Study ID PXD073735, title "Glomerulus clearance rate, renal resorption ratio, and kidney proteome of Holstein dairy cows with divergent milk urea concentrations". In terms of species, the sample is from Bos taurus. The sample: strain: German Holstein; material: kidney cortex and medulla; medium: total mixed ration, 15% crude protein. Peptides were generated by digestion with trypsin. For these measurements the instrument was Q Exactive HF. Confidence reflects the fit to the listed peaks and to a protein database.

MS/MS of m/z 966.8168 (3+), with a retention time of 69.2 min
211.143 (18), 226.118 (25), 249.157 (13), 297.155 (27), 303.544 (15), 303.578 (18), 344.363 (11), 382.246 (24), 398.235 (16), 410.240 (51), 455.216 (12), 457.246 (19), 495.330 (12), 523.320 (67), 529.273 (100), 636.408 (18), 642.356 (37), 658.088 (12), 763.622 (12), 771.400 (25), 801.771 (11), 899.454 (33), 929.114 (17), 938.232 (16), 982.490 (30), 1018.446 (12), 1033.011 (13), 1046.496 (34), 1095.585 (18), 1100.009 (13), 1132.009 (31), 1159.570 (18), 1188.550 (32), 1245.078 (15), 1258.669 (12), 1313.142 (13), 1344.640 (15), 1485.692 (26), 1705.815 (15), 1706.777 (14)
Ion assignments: y4 (529.273), b6 (523.320), b5 (410.240), y5 (642.356), y8 (1046.496), y7 (899.454), y19 2+ (1188.550), y18 2+ (1132.009), y8-CH4SO (982.490), int PAGA (297.155), y11 (1485.692), int PQ (226.118), y6 (771.400), a5 (382.246), y9 (1159.570), b2 (211.143), b7 (636.408), y24 3+ (929.114), y23 2+ (1344.640), y13 (1705.815), a6 (495.330)
Peptide: LPAGALLGEENKGYYYLM(ox)QELPQER
Conf.: 0.99
Modifications: oxidation on M18; Elemental formula: C130H200N32O41S; Precursor mass error: +0.6 ppm; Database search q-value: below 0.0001; From protein: Long-chain specific acyl-CoA dehydrogenase, mitochondrial (ACADL, A0AAA9U0U6); Position in protein: 271-295; Residues the ladder does not order: A3-A5, G8-K12, G13-Y14, P22-R25